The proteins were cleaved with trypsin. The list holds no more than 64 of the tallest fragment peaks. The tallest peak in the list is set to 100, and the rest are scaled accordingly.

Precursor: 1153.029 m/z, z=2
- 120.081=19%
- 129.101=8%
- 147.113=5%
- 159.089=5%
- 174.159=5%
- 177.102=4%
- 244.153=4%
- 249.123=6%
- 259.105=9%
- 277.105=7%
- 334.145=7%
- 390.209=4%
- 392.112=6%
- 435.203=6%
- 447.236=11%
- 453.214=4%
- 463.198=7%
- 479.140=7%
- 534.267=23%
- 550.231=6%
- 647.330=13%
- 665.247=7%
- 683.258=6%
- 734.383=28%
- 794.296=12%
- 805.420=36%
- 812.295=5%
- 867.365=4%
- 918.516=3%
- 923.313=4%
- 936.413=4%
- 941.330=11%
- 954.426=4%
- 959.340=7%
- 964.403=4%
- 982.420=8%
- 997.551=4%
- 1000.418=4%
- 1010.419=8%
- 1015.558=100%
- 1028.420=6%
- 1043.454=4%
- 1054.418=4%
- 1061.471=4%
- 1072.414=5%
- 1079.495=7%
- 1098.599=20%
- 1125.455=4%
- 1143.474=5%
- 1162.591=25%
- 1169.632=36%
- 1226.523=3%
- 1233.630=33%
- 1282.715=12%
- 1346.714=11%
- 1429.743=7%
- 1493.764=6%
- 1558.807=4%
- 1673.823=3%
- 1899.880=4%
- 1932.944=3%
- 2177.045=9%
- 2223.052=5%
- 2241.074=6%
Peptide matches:
  EFGFSDEM(+15.99)IAM(+15.99)PIASLSGGWK	99%
Bonds covered: 14 of 20 | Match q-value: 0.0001 | Observed mass: 2304.043 Da | Residues whose order the peaks leave open: E1-G3, F4-D6, S15-L16, G19-W20
Marked peaks:
m/z 1015.558: y(10)
m/z 1169.632: y(12)-CH4SO
m/z 805.420: y(8)
m/z 1233.630: y(12)
m/z 734.383: y(7)
m/z 1162.591: y(11)
m/z 534.267: y(5)
m/z 1098.599: y(11)-CH4SO
m/z 120.081: Imm-F
m/z 1282.715: y(13)-CH4SO
m/z 794.296: b(7)-H2O
m/z 447.236: y(4)
m/z 1346.714: y(13)
m/z 941.330: b(8)-H2O
m/z 259.105: b(2)-H2O
m/z 129.101: y(1)-H2O
m/z 1079.495: y(20)-H2O++
m/z 463.198: b(4)-H2O
m/z 1429.743: y(14)-CH4SO
m/z 334.145: b(3)
m/z 665.247: b(6)-H2O
m/z 959.340: b(8)
m/z 683.258: b(6)
m/z 249.123: a(2)
m/z 392.112: DEM(+15.99) internal
m/z 1493.764: y(14)
m/z 550.231: b(5)-H2O
m/z 1143.474: b(10)
m/z 159.089: Imm-W
m/z 812.295: b(7)
m/z 147.113: y(1)
m/z 1072.414: b(9)
m/z 1054.418: b(9)-H2O
m/z 997.551: y(10)-H2O
m/z 390.209: y(3)
m/z 1125.455: b(10)-H2O
m/z 918.516: y(9)
m/z 1673.823: y(16)-CH4SO